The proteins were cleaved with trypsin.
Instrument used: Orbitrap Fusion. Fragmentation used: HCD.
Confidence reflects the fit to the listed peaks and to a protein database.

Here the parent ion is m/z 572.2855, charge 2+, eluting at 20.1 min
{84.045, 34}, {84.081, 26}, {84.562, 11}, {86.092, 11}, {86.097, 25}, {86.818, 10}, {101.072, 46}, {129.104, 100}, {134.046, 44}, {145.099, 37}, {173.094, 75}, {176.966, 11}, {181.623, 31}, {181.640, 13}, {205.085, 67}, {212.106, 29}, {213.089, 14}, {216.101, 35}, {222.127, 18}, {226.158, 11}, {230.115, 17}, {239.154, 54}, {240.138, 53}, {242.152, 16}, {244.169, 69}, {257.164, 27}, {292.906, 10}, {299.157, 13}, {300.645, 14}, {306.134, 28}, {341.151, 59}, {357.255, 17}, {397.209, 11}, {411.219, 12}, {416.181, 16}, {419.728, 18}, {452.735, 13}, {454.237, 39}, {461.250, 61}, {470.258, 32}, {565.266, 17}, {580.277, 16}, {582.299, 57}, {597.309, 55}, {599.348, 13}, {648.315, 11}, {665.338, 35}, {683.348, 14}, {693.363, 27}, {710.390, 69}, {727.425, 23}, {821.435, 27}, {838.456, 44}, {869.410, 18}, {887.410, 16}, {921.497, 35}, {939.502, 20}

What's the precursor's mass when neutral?
It is 1142.556 Da, since (m/z − 1.00728) × 2 gives that value.

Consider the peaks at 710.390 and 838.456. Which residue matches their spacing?
The gap is 128.066, which matches glutamine (Q), residue mass 128.059.

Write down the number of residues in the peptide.
Length: 10 residues.

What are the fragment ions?
* 134.046 = y1 +D
* 205.085 = y2 +A
* 306.134 = y3 +T
* 887.410 = y8
* 257.164 = b2 +KQ
* 597.309 = b5 +PDQ
* 299.157 = b5²⁺
* 710.390 = b6 +L
* 838.456 = b7 +Q
* 419.728 = b7²⁺
* 939.502 = b8 +T
* 470.258 = b8²⁺
* 416.181 = y4-H2O
* 869.410 = y8-H2O
* 239.154 = b2-H2O
* 240.138 = b2-NH3
* 580.277 = b5-NH3
* 693.363 = b6-NH3
* 821.435 = b7-NH3
* 411.219 = b7-NH3²⁺
* 921.497 = b8-H2O
* 461.250 = b8-H2O²⁺
* 145.099 = internal TA-CO
* 173.094 = internal TA
* 212.106 = internal QT-H2O
* 213.089 = internal PD
* 230.115 = internal QT
* 242.152 = internal QL
* 341.151 = internal QPD
* 454.237 = internal PDQL
* 582.299 = internal PDQLQ
* 683.348 = internal PDQLQT
* 84.045 = imm(Q-NH3)
* 84.081 = imm(K-NH3)
* 86.097 = imm(L/I)
* 101.072 = imm(Q)

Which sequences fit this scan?
KQPDQLQTAD (prob. 99%)